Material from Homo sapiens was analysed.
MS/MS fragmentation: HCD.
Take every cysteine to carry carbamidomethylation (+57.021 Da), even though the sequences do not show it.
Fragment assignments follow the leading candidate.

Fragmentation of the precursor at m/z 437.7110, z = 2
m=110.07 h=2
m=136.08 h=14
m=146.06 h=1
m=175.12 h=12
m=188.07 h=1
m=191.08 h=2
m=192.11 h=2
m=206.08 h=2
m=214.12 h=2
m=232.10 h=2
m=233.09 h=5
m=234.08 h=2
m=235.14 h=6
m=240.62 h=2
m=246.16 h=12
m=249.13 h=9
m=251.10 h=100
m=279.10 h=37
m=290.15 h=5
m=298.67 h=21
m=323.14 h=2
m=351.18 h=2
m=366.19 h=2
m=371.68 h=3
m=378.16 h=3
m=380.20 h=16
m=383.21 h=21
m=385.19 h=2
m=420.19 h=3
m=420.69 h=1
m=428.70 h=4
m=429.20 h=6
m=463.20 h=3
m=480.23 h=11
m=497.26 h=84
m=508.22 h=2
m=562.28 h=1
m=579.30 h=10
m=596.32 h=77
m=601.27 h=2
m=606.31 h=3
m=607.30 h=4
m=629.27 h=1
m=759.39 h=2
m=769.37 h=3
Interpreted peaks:
175.12 y1
246.16 y2
383.21 y3
497.26 y4
249.13 y4++
596.32 y5
298.67 y5++
759.39 y6
380.20 y6++
279.10 b2
378.16 b3
629.27 b5
366.19 y3-NH3
480.23 y4-NH3
240.62 y4-NH3++
579.30 y5-NH3
290.15 y5-NH3++
371.68 y6-NH3++
251.10 a2
601.27 a5
428.70 p-H2O++
429.20 p-NH3++
214.12 internal VN
323.14 internal NHA
351.18 internal VNH
110.07 immonium H
136.08 immonium Y
Suggested sequence: DYVNHAR - 0.99
Modified residues: none
Calculated monoisotopic mass: 873.4093 Da
Error: -2.1 ppm
Explained intensity: 91%
Bonds covered: 6 of 6
Protein match: Snurportin-1 (SNUPN, O95149)
Position in protein: 57-63
Order taken from the database: none